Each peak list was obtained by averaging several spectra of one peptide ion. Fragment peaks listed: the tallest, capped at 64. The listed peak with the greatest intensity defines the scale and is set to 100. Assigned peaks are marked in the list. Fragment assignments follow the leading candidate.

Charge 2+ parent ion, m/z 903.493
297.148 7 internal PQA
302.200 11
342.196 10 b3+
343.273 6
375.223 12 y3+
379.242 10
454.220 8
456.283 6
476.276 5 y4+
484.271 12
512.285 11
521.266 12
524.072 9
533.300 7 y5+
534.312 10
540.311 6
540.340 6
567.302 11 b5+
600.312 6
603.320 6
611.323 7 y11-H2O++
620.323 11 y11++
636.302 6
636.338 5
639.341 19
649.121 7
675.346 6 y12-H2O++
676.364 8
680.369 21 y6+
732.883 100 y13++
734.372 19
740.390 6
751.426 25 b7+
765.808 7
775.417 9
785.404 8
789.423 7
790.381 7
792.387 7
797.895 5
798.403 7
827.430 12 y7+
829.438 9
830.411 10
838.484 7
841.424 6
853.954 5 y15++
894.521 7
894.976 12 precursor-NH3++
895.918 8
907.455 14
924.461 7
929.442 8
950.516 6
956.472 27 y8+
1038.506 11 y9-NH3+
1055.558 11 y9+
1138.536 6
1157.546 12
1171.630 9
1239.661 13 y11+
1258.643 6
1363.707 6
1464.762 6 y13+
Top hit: VIEPQALVEFFGTLSR - 99%
Modified residues: none; Molecular formula: C84H132N20O24; Calculated monoisotopic mass: 1804.9723 Da; Intensity explained: 47%; Cleavages seen: 10 of 15

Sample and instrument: Organism(s): Zea mays. Fragmentation: CID.